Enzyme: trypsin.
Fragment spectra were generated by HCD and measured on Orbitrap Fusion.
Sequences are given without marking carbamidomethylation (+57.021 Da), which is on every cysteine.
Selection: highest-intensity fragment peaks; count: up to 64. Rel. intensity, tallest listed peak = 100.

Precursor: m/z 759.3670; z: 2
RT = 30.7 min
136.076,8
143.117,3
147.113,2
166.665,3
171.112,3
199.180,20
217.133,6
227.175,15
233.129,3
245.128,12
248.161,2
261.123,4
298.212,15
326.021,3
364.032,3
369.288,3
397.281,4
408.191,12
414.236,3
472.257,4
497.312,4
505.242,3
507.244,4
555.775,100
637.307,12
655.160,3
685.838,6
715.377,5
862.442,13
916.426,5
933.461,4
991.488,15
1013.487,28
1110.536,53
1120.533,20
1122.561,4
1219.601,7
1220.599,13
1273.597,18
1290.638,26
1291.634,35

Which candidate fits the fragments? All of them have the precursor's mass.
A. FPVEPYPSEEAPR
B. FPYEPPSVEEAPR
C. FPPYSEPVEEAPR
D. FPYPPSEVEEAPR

Option D: FPYPPSEVEEAPR. b and y ions matched: 5 for A, 8 for B, 8 for C and 12 for D.

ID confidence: 99%
Peak annotations: 472.257 y4, 916.426 y8, 1013.487 y9, 507.244 y9²⁺, 1110.536 y10, 555.775 y10²⁺, 1273.597 y11, 637.307 y11²⁺, 685.838 y12²⁺, 245.128 b2, 408.191 b3, 505.242 b4, 217.133 a2, 233.129 internal PY-CO, 261.123 internal PY, 136.076 imm. Y
Probably co-isolated: IIAVEEGDTIEVTK [z=2] - 147.113 y1, 227.175 b2, 248.161 y2, 298.212 b3, 397.281 b4, 991.488 y9, 1120.533 y10, 1219.601 y11, 1290.638 y12